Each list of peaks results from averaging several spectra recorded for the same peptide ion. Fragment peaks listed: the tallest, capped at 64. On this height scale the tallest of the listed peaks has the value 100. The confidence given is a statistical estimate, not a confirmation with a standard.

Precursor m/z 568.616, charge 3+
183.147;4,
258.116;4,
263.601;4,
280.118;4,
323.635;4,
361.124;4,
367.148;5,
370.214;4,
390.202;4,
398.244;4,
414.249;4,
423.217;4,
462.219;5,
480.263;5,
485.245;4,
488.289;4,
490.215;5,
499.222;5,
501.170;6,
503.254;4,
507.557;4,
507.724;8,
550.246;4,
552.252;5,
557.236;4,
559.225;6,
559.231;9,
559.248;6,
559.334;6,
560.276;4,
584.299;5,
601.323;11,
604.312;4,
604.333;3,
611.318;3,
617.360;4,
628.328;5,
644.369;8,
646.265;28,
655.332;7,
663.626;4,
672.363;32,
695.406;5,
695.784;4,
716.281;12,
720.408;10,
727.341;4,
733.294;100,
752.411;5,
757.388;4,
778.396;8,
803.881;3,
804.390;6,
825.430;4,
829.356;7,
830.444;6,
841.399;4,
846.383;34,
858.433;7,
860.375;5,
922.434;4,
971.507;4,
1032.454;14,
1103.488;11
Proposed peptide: PILYNAWISSC[Carbamidomethyl]SHR
Certainty: 0.99
Elemental formula: C76H114N22O21S
Calculated monoisotopic mass: 1702.8250 Da
Backbone bonds with an ion: 7 of 13
Interpreted peaks: {"733.294": "y6", "846.383": "y7", "672.363": "b6", "646.265": "y5", "1032.454": "y8", "716.281": "y6-NH3", "1103.488": "y9", "601.323": "b5", "644.369": "a6", "507.724": "y8-H2O^2", "829.356": "y7-NH3", "655.332": "b6-NH3", "858.433": "b7", "804.390": "y13^2 isotope", "559.248": "y4", "830.444": "a7", "552.252": "y9^2", "367.148": "y6^2", "584.299": "b5-NH3", "258.116": "int AW", "841.399": "b7-NH3", "323.635": "y5^2", "183.147": "a2", "971.507": "b8", "485.245": "int NAWI", "280.118": "y4^2", "803.881": "y13^2"}

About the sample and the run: The sample is from Zea mays. The method of fragmentation was CID.